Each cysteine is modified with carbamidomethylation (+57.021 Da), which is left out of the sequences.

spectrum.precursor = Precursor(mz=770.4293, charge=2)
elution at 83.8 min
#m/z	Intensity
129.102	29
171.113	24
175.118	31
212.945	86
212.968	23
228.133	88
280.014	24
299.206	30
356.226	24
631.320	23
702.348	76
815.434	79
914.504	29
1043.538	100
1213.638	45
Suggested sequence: LGGVGIEVIAAENAAR (0.99)
Formula: C66H114N20O22; Monoisotopic mass: 1538.8417 Da; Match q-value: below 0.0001; Residues whose order the peaks leave open: L1-G2, G5-I6, A11-A15
Annotated peaks: 171.113 = b2+; 175.118 = y1+; 228.133 = b3+; 631.320 = y6+; 702.348 = y7+; 815.434 = y8+; 914.504 = y9+; 1043.538 = y10+; 1213.638 = y12+

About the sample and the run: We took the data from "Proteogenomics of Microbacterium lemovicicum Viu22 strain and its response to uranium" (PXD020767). The origin of the sample is Microbacterium sp. LEw-1055. Sample details: strain: Viu22. For digestion, trypsin was used. Measured on Q Exactive HF.